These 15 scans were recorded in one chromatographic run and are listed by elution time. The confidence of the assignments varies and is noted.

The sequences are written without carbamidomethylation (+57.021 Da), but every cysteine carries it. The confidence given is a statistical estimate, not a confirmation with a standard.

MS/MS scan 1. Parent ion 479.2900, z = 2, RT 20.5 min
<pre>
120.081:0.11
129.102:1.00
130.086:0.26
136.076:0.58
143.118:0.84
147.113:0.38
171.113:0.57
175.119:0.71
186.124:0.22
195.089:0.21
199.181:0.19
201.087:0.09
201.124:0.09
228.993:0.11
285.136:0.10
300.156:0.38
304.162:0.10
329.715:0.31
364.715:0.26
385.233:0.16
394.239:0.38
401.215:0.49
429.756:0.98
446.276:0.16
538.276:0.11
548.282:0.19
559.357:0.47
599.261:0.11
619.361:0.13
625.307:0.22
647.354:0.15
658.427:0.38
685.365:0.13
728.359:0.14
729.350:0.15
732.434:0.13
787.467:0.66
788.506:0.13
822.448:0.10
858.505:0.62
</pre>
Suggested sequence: VAEVLK(me)ER
Certainty: strong
Peak annotations: 429.76 -> y7++ | 143.12 -> a2 | 175.12 -> y1 | 787.47 -> y6 | 858.51 -> y7 | 171.11 -> b2 | 559.36 -> y4 | 394.24 -> y6++ | 658.43 -> y5 | 300.16 -> b3 | 329.72 -> y5++ | 385.23 -> y6-H2O++ | 446.28 -> y3 | 304.16 -> y2 | 201.09 -> internal AE

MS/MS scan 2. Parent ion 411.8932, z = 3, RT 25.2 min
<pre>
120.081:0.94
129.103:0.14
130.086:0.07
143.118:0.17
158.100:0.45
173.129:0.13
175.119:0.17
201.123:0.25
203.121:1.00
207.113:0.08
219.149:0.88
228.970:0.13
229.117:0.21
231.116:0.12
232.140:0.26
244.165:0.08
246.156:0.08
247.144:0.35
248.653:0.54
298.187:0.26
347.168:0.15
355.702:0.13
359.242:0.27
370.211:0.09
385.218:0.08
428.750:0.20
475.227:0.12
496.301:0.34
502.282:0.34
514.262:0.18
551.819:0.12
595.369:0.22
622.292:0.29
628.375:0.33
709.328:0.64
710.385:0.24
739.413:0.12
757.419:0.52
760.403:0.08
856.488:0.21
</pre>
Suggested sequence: MVFVEGAK(me)NPK
Certainty: strong
Peak annotations: 203.12 -> a2 | 120.08 -> Imm-F | 757.42 -> y7 | 502.28 -> y9++ | 628.38 -> y6 | 856.49 -> y8 | 428.75 -> y8++ | 129.10 -> y1-H2O | 231.12 -> b2 | 739.41 -> y7-H2O | 551.82 -> y10++ | 370.21 -> y7-H2O++ | 385.22 -> internal GAK(me)N | 244.17 -> y2 | 130.09 -> y1-NH3

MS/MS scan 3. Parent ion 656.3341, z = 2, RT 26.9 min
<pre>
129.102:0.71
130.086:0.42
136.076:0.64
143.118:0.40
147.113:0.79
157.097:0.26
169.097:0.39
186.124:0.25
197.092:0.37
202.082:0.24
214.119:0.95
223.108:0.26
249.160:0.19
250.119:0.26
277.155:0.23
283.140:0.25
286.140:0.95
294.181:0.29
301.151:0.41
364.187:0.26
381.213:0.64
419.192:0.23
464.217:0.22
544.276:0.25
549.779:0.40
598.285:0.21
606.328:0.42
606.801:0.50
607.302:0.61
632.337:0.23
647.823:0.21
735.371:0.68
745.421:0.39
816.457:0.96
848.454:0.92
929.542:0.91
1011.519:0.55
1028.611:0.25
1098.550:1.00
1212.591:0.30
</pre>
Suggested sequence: VNSYLEK(me)MGEK
Certainty: strong
Peak annotations: 1098.55 -> y9 | 214.12 -> b2 | 848.45 -> b7 | 147.11 -> y1 | 129.10 -> y1-H2O | 735.37 -> y6 | 136.08 -> Imm-Y | 607.30 -> y10++ iso1 | 1011.52 -> y8 | 606.80 -> y10++ | 130.09 -> y1-NH3 | 606.33 -> y5 | 301.15 -> b3 | 549.78 -> y9++ | 197.09 -> b2-NH3 | 1212.59 -> y10 | 364.19 -> internal SYL | 283.14 -> b3-H2O | 186.12 -> a2 | 202.08 -> internal NS | 277.16 -> internal YL | 464.22 -> b4 | 598.29 -> y10-NH3++ | 647.82 -> p-NH3++ | 249.16 -> internal YL-CO

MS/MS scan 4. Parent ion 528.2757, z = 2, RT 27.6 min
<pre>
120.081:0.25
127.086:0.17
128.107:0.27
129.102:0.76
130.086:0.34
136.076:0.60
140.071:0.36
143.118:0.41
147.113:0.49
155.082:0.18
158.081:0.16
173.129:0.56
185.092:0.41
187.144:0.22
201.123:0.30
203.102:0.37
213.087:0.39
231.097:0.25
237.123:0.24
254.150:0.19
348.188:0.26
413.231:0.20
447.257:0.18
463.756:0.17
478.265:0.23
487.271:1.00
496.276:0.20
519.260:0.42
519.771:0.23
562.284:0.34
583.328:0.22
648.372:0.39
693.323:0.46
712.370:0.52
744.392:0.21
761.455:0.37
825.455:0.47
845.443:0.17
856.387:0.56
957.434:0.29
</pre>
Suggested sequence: ETIEK(me)FM(ox)K
Certainty: strong
Peak annotations: 129.10 -> y1-H2O | 712.37 -> y5 | 147.11 -> y1 | 825.46 -> y6 | 213.09 -> b2-H2O | 648.37 -> y5-CH4SO | 203.10 -> a2 | 761.46 -> y6-CH4SO | 130.09 -> y1-NH3 | 120.08 -> Imm-F | 231.10 -> b2 | 583.33 -> y4 | 744.39 -> b6-H2O | 413.23 -> y6++ | 496.28 -> p-CH4SO++ | 845.44 -> b7-CH4SO | 463.76 -> y7++

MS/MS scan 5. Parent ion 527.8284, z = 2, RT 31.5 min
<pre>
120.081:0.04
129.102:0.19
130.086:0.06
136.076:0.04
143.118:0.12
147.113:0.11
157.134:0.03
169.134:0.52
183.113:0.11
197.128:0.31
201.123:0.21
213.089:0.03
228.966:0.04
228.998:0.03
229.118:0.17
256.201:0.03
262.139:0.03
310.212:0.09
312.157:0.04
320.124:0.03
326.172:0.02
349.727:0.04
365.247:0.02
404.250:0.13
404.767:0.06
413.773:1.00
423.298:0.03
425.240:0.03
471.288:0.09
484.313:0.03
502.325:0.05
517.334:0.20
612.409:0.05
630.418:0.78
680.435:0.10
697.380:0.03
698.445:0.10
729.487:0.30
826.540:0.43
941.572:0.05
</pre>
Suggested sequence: LDPVLLK(me)DK
Certainty: strong
Peak annotations: 413.77 -> y7++ | 630.42 -> y5 | 169.13 -> internal PV-CO | 826.54 -> y7 | 197.13 -> internal PV | 729.49 -> y6 | 201.12 -> a2 | 517.33 -> y4 | 129.10 -> y1-H2O | 229.12 -> b2 | 404.25 -> y3 | 147.11 -> y1 | 680.44 -> internal PVLLK(me)D | 471.29 -> y8++ | 310.21 -> internal PVL | 130.09 -> y1-NH3 | 404.77 -> y7-H2O++ | 941.57 -> y8 | 612.41 -> y5-H2O | 312.16 -> internal DPV | 425.24 -> b4 | 256.20 -> internal LK(me) | 213.09 -> internal DP | 262.14 -> y2 | 423.30 -> internal PVLL | 484.31 -> internal LLK(me)D | 365.25 -> y6++ | 326.17 -> b3

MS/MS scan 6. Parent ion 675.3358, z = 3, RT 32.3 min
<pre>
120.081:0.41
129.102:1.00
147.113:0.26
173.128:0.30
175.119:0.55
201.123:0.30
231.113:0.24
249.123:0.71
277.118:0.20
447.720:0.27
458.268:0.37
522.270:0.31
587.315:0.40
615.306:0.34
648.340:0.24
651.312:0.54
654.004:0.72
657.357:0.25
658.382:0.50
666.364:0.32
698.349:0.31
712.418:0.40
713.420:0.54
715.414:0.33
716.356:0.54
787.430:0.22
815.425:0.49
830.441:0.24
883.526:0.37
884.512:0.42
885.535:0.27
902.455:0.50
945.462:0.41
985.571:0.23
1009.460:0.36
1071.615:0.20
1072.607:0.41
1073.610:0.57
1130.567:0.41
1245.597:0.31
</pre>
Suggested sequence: none found

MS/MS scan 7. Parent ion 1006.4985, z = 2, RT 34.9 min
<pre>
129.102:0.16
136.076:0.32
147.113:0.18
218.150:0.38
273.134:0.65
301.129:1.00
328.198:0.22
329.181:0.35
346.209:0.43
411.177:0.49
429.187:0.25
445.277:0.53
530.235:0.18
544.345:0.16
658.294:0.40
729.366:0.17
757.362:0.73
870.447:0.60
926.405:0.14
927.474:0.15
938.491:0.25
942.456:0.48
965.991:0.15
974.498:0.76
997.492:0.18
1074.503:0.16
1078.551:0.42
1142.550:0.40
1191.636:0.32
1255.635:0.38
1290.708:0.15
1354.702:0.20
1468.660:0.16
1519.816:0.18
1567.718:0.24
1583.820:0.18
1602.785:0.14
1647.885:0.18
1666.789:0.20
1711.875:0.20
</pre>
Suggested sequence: HYQTQVLGM(diox)GASYVVQAK
Certainty: strong
Peak annotations: 301.13 -> b2 | 757.36 -> b6 | 273.13 -> a2 | 870.45 -> b7 | 445.28 -> y4 | 411.18 -> b3-H2O | 346.21 -> y3 | 1142.55 -> y11 | 658.29 -> b5 | 1255.64 -> y12 | 218.15 -> y2 | 329.18 -> y3-NH3 | 136.08 -> Imm-Y | 429.19 -> b3 | 1567.72 -> b14 | 328.20 -> y3-H2O | 1354.70 -> y13 | 1666.79 -> b15 | 1711.88 -> y16 | 1583.82 -> y15 | 147.11 -> y1 | 997.49 -> p-H2O++ | 530.24 -> b4 | 729.37 -> a6 | 544.35 -> y5 | 1468.66 -> b13 | 129.10 -> y1-H2O | 927.47 -> b8

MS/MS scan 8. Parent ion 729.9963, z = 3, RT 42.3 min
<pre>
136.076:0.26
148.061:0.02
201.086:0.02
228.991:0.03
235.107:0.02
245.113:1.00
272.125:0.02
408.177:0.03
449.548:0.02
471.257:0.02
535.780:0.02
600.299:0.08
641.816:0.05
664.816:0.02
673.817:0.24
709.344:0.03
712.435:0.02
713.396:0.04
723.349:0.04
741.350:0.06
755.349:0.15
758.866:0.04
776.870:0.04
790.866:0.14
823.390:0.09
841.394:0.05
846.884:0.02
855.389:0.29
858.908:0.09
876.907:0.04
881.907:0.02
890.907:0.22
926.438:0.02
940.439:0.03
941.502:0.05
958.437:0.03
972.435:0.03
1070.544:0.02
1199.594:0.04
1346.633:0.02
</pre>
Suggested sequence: K(me)GIREDLDEEM(ox)YAEAYPE
Certainty: weak
Alternatives: KGIRED(me)LDEEM(ox)YAEAYPE [very weak]; KGIRE(me)DLDEEM(ox)YAEAYPE [very weak]; KGIR(me)EDLDEEM(ox)YAEAYPE [very weak]
Too few site-determining ions to place the modification firmly.
Peak annotations (best match): 245.11 -> y2 | 855.39 -> b14++ | 136.08 -> Imm-Y | 673.82 -> b11++ | 890.91 -> b15++ | 755.35 -> b12++ | 790.87 -> b13++ | 600.30 -> b10++ | 941.50 -> b8 | 713.40 -> b6 | 1199.59 -> b10 | 408.18 -> y3 | 972.44 -> b16++ | 1346.63 -> b11 | 1070.54 -> b9 | 272.13 -> internal AEA | 201.09 -> internal AE | 881.91 -> b15-H2O++ | 846.88 -> b14-NH3++ | 535.78 -> b9++ | 148.06 -> y1 | 235.11 -> internal YA | 664.82 -> b11-H2O++ | 471.26 -> b8++

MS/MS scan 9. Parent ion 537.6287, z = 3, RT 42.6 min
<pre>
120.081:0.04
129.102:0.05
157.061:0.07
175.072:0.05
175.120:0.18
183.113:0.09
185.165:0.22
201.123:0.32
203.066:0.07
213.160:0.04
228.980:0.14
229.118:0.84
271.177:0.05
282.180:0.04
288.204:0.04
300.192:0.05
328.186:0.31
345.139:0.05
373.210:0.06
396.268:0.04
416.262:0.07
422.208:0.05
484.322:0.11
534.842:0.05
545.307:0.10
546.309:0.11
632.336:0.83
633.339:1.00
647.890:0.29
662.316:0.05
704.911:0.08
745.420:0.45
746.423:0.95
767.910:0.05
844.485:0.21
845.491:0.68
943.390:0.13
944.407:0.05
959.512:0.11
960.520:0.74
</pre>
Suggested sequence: no confident match

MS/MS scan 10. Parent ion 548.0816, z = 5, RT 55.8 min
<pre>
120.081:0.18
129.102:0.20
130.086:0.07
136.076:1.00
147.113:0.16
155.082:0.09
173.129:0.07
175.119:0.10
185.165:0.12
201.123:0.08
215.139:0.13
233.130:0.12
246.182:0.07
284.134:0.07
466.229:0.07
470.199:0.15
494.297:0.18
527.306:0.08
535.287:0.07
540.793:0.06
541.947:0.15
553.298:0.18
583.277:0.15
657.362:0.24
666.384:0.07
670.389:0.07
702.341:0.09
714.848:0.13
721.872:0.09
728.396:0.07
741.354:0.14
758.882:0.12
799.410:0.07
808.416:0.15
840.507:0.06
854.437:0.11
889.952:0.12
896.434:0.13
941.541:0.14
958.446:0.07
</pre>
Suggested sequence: EVIK(me)VEDGNMHHLVYLYVIGEHQ
Certainty: very weak
Alternatives: EVIKVED(me)GNMHHLVYLYVIGEHQ [very weak]; E(me)VIKVEDGNMHHLVYLYVIGEHQ [very weak]; EVIKVE(me)DGNMHHLVYLYVIGEHQ [very weak]
Too few site-determining ions to place the modification firmly.
Peak annotations (best match): 136.08 -> Imm-Y | 470.20 -> y4 | 808.42 -> b14++ | 583.28 -> y5 | 889.95 -> b15++ | 758.88 -> b13++ | 702.34 -> b12++ | 201.12 -> a2 | 284.13 -> y2 | 799.41 -> b14-H2O++

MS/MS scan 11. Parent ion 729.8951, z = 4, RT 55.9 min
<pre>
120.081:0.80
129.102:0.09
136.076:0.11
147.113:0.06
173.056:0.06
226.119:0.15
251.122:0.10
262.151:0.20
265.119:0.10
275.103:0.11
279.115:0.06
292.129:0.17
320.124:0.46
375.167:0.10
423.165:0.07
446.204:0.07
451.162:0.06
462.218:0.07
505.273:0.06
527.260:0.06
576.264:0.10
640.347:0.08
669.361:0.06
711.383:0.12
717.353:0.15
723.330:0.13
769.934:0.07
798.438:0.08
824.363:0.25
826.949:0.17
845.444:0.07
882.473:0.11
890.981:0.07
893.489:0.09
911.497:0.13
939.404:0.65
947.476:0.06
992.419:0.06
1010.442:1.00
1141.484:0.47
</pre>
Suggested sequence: EFLHLAISPQQGGPQLELVKPEKDS(fo)K
Certainty: very weak
Alternatives: EFLHLAISPQQGGPQLELVK(fo)PEKDSK [very weak]; EFLHLAISPQQGGPQLELVKPEK(fo)DSK [very weak]
Too few site-determining ions to place the modification firmly.
Peak annotations (best match): 120.08 -> Imm-F | 826.95 -> y15++ | 911.50 -> b8 | 711.38 -> b6 | 882.47 -> y16-NH3++ | 893.49 -> b8-H2O | 129.10 -> y1-H2O | 798.44 -> y14++ | 640.35 -> b5 | 890.98 -> y16++ | 769.93 -> y13++ | 527.26 -> b4 | 147.11 -> y1 | 669.36 -> y18+++

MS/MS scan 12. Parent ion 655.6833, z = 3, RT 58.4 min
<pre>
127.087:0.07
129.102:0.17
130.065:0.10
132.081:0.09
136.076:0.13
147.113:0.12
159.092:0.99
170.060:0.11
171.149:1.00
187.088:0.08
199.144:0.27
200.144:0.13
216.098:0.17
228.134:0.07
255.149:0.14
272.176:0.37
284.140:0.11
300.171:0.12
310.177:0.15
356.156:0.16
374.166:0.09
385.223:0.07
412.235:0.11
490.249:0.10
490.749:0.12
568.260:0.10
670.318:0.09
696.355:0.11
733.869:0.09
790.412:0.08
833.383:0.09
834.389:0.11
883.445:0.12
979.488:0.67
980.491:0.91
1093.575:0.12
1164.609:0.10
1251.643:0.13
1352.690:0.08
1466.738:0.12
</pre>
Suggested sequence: VVWLN(deam)TSAIPWKEEYK as its M+1 isotope
Certainty: moderate
Alternatives: VVWLNTSAIPWKEEYK as its M+2 isotope [very weak]
The 1 Da shift has two readings: isotope or deamidation.
Peak annotations (best match): 171.15 -> a2 | 159.09 -> Imm-W | 980.49 -> y7 iso1 | 979.49 -> y7 | 272.18 -> internal WL-CO | 199.14 -> b2 | 129.10 -> y1-H2O | 310.18 -> y2 | 136.08 -> Imm-Y | 1251.64 -> b11-NH3 | 490.75 -> y7++ iso1 | 147.11 -> y1 | 883.45 -> y14++ | 300.17 -> internal WL | 284.14 -> internal PW | 696.36 -> y5 | 834.39 -> internal PWKEEY iso1 | 412.24 -> internal PWK | 490.25 -> y7++ | 568.26 -> y4 | 833.38 -> internal PWKEEY | 670.32 -> internal PWKEE | 733.87 -> y12++ | 790.41 -> y13++ | 385.22 -> b3

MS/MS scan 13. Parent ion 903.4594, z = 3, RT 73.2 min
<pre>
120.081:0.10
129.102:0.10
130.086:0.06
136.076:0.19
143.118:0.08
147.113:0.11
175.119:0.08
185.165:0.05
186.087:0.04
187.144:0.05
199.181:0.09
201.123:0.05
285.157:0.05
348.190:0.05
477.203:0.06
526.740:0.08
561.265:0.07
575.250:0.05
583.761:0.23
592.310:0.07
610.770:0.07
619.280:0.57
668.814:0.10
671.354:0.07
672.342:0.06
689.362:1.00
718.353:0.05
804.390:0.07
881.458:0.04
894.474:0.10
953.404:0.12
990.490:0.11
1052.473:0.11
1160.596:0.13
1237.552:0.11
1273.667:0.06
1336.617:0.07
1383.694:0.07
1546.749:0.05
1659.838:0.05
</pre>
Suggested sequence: DSM(ox)AK(me)FNEVNAVVLGISVDPPFSNK
Certainty: very weak
Alternatives: D(me)SM(ox)AKFNEVNAVVLGISVDPPFSNK [very weak]; DSM(ox)AK(me)FNEVNAVVIGISVDPPFSNK [very weak]; DSM(ox)AKFNE(me)VNAVVLGISVDPPFSNK [very weak]
Peak annotations (best match): 689.36 -> y6 | 619.28 -> b11++ | 583.76 -> b10++ | 1160.60 -> y11 | 953.40 -> b8 | 1052.47 -> b9 | 990.49 -> y9 | 1237.55 -> b11 | 147.11 -> y1 | 129.10 -> y1-H2O | 668.81 -> b12++ | 120.08 -> Imm-F | 526.74 -> b9++ | 1336.62 -> b12 | 610.77 -> b11-NH3++ | 804.39 -> y7 | 671.35 -> y6-H2O | 592.31 -> y5 | 477.20 -> b8++ | 672.34 -> y6-NH3 | 130.09 -> y1-NH3 | 201.12 -> internal IS | 575.25 -> b10-NH3++ | 718.35 -> b13++ | 348.19 -> y3 | 285.16 -> internal VNA | 186.09 -> internal NA

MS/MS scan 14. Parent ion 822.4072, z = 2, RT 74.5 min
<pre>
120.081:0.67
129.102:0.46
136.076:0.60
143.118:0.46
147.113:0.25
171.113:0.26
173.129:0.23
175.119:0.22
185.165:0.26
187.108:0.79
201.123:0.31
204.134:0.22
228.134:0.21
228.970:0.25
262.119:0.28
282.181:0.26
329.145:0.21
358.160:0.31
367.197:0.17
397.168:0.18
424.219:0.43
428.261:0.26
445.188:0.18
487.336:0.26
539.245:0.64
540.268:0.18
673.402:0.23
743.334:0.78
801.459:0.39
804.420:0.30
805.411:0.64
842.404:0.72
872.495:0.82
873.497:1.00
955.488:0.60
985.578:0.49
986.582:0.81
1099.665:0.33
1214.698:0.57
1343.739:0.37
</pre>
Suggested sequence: DVGGFNVIVGFN(deam)GYGK
Certainty: very strong
Peak annotations: 187.11 -> a2 | 743.33 -> y7 | 842.40 -> y8 | 120.08 -> Imm-F | 539.25 -> y5 | 136.08 -> Imm-Y | 955.49 -> y9 | 129.10 -> y1-H2O | 424.22 -> y4 | 262.12 -> internal GGF | 147.11 -> y1 | 204.13 -> y2 | 329.15 -> b4 | 367.20 -> y3

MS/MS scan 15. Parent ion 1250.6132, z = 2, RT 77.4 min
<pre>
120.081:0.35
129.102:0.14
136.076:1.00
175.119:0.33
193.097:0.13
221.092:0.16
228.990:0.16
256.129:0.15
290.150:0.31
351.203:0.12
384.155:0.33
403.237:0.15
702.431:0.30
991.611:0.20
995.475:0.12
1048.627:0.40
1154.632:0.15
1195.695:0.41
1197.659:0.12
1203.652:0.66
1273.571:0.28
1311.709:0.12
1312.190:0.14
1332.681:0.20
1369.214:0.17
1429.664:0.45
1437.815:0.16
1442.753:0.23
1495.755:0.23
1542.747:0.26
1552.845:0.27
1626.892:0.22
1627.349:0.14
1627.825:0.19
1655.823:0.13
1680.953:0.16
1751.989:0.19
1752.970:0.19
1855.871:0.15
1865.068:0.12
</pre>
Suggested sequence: AAFLLEN(deam)NMYEPEQFPGLIFR
Certainty: weak
Alternatives: AAFLLENN(deam)MYEPEQFPGLIFR [very weak]
Too few site-determining ions to place the modification firmly.
Peak annotations (best match): 136.08 -> Imm-Y | 1203.65 -> y10 | 120.08 -> Imm-F | 175.12 -> y1 | 290.15 -> b3 | 702.43 -> y6 | 1495.76 -> y12 | 403.24 -> b4 | 1855.87 -> y15

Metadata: The sample: organism: Metallosphaera javensis; material: whole cells; treatment: none (host monoculture). The peptides result from digestion with trypsin. The mass spectrometer used was Orbitrap Exploris 480, with HCD as the fragmentation method.